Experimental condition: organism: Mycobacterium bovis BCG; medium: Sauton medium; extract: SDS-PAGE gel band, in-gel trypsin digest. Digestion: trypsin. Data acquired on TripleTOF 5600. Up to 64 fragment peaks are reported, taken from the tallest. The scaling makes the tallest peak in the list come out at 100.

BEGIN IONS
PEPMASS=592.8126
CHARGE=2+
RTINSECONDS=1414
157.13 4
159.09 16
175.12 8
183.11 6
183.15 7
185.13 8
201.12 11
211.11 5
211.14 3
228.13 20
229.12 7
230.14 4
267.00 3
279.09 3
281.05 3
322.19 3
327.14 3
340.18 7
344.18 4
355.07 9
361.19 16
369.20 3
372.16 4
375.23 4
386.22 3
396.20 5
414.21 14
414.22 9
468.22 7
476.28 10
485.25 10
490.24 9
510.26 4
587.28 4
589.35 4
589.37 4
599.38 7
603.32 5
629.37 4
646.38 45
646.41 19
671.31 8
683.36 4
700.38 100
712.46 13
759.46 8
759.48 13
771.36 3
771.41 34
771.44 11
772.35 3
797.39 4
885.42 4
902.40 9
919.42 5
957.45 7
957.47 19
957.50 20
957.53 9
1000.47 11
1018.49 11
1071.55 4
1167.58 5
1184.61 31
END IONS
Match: LNWAPIEWR 99%
Calculated monoisotopic mass: 1183.6138 Da
Error: -2.7 ppm
Intensity explained: 51%
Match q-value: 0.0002
Order not fixed by the main ion series: none
Interpreted peaks:
ion	m/z
y_1+	175.12
y_2+	361.19
y_3+	490.24
y_4+	603.32
y_5+	700.38
y_6+	771.41
y_6++	386.22
y_7+	957.50
y_8+	1071.55
b_2+	228.13
b_3+	414.21
b_4+	485.25
y_2-NH3+	344.18
y_5-NH3+	683.36
b_2-NH3+	211.11
b_3-H2O+	396.20
b_4-NH3+	468.22
p+	1184.61
int(PI-CO)	183.15
int(PI)	211.14
int(PIE)	340.18
int(NWA)	372.16
immonium W	159.09